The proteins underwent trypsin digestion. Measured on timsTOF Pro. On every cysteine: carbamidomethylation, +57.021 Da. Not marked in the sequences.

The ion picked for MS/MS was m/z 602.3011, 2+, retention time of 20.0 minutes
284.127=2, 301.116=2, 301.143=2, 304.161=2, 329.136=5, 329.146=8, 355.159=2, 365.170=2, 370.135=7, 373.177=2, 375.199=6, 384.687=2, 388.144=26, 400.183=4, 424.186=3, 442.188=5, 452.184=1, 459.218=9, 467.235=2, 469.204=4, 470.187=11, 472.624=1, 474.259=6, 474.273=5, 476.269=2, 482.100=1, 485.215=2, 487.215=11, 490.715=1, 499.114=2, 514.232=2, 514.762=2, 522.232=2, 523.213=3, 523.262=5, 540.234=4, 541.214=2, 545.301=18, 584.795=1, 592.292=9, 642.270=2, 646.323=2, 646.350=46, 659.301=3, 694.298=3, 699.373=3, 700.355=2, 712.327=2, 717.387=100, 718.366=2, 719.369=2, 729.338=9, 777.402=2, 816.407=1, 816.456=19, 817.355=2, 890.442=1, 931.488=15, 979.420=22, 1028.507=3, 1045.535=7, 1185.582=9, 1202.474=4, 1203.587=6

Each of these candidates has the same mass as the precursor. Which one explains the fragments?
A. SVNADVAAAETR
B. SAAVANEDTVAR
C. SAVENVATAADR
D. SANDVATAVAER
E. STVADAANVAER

Answer: D, SANDVATAVAER. For the b and y ions, the match counts are 2 for A, 2 for B, 2 for C, 13 for D and 3 for E.

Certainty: very strong
Fragment annotation: 304.161: y2, 375.199: y3, 474.273: y4, 545.301: y5, 646.350: y6, 717.387: y7, 816.456: y8, 931.488: y9, 1045.535: y10, 523.262: y10 2+, 388.144: b4, 487.215: b5, 659.301: b7, 699.373: y7-H2O, 700.355: y7-NH3, 1028.507: y10-NH3, 514.762: y10-NH3 2+, 370.135: b4-H2O, 469.204: b5-H2O, 470.187: b5-NH3, 540.234: b6-H2O, 642.270: b7-NH3, 712.327: b8-H2O, 459.218: a5, 1203.587: precursor, 301.116: internal-AND, 329.146: internal-NDV, 400.183: internal-ANDV